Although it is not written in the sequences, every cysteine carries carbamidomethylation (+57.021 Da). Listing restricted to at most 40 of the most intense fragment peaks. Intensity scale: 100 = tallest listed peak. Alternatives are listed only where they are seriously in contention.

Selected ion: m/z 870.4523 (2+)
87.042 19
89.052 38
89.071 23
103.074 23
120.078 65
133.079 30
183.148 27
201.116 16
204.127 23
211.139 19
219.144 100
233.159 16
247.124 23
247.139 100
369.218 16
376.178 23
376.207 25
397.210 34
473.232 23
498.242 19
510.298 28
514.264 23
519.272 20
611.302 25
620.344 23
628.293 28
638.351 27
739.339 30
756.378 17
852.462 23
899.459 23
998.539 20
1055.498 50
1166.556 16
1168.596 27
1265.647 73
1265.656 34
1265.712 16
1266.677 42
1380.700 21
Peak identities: -
What it could be: unidentified
Precursor neutral mass: 1738.890 Da

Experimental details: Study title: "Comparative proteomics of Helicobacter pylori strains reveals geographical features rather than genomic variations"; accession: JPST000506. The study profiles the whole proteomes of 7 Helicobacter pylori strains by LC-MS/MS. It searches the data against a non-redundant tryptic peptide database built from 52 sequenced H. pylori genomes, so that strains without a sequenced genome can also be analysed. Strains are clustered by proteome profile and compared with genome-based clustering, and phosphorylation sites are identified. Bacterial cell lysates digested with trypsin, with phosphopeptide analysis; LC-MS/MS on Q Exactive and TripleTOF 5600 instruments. Sample details: organism: Helicobacter pylori. Digestion of the proteins employed trypsin.